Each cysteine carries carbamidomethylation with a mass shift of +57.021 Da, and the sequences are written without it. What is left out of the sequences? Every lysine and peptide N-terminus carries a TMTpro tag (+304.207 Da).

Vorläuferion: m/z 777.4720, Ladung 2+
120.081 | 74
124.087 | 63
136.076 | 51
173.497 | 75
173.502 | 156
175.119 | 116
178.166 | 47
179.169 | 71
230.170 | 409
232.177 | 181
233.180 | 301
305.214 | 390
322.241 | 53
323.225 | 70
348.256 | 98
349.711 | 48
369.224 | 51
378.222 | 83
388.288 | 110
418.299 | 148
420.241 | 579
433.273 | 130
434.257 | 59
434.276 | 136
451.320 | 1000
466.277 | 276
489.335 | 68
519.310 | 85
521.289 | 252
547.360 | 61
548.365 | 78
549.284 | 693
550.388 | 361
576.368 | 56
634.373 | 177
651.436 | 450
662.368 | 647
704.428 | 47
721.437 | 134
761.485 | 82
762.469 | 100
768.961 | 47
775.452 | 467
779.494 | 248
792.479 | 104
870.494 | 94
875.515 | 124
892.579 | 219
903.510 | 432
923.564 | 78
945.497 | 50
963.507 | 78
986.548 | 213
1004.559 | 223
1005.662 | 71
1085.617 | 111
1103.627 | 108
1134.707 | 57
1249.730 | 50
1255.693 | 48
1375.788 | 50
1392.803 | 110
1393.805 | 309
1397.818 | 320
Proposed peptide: DEILQTVK
Estimated probability: 0.99
Lower-ranked matches: none
PTMs: only the fixed ones
Calculated mass: 1552.9322 Da
Intensity explained: 60%
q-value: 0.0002
Order not fixed by the main ion series: none
Peak identities:
- 305.214: intact tag
- 420.241: b1
- 451.320: y1
- 521.289: a2
- 549.284: b2
- 550.388: y2
- 634.373: a3
- 651.436: y3
- 662.368: b3
- 761.485: y4-H2O
- 762.469: y4-NH3
- 768.961: p-NH3(2+)
- 775.452: b4
- 779.494: y4
- 875.515: a5
- 892.579: y5
- 903.510: b5
- 986.548: b6-H2O
- 1004.559: b6
- 1005.662: y6
- 1085.617: b7-H2O
- 1103.627: b7
- 1134.707: y7

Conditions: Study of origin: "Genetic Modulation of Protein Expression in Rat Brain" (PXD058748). Material from Rattus norvegicus was analysed. The protease here was trypsin. Note that the data were acquired on Orbitrap Fusion with HCD fragmentation.